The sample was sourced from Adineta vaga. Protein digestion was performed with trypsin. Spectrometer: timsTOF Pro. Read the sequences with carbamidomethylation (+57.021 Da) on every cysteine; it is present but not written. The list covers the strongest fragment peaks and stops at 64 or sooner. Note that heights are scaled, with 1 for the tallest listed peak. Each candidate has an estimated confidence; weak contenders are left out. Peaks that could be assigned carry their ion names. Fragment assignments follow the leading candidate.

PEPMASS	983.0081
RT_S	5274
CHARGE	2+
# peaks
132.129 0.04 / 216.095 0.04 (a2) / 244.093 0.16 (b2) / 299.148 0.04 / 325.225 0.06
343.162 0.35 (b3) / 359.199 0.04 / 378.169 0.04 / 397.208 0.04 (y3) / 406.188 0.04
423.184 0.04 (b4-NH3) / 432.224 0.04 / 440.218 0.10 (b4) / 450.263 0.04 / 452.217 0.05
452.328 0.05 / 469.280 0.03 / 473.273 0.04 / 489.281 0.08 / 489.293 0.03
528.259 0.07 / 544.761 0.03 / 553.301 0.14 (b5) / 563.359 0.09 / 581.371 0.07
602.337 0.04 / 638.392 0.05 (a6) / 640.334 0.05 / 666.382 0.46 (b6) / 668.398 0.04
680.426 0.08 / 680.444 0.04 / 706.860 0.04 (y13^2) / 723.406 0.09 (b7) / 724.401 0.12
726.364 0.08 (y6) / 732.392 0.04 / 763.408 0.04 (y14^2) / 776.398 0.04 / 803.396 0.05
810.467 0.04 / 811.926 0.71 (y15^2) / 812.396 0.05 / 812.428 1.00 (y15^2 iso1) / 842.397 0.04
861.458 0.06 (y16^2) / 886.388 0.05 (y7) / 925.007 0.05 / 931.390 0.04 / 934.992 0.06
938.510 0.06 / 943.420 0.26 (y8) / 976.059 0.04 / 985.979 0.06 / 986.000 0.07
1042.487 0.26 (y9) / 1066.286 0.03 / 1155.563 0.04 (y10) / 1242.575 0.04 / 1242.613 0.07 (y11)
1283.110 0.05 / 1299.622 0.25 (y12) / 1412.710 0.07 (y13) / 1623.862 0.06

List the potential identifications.
DQVPLLGSIVGCSLEYSK - almost certain, 99%

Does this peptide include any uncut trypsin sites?
No, none.

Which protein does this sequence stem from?
2-hydroxyacyl-CoA lyase 2 (EDS130_LOCUS2993, A0A813QAA5, Adineta ricciae), residues 564 to 581; the same sequence is also encoded elsewhere (other genes: 5).

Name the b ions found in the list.
b2, b3, b4, b5, b6 and b7.